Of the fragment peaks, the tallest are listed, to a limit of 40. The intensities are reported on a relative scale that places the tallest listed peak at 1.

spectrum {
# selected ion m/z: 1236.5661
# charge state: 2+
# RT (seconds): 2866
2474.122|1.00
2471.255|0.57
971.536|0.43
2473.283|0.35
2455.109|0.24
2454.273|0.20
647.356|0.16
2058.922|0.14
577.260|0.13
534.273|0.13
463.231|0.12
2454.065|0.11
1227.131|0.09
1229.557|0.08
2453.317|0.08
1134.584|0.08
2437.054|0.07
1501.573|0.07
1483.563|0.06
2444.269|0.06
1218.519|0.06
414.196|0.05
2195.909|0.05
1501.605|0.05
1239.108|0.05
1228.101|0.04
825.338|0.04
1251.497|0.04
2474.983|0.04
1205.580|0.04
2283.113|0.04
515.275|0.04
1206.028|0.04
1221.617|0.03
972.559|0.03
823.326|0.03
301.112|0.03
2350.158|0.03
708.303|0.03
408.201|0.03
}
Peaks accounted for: 301.112 [b3], 414.196 [b4], 463.231 [y4], 534.273 [y5], 577.260 [b5], 647.356 [y6], 708.303 [b6], 823.326 [b7], 971.536 [y9], 1134.584 [y10], 1221.617 [y11], 1251.497 [b11], 1483.563 [b13-H2O], 1501.605 [b13], 2058.922 [y18]
Candidate sequences:
1. DNALYMDGQNESYPNIIAGQMK, probability 99%
Modified residues: none
Elemental formula: C105H162N28O37S2
Precursor mass error: +3.2 ppm
Share of listed intensity explained: 31%
Backbone bonds with an ion: 11 of 21
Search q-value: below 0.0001
Precursor neutral mass: 2471.118 Da

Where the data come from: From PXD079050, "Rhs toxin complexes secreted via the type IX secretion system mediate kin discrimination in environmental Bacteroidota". organism=Chryseobacterium nematophagum. Sample details: material: culture supernatant (secreted proteins); time: overnight culture; extract: TCA precipitation. Proteolytic enzyme: trypsin. The instrument used was timsTOF HT.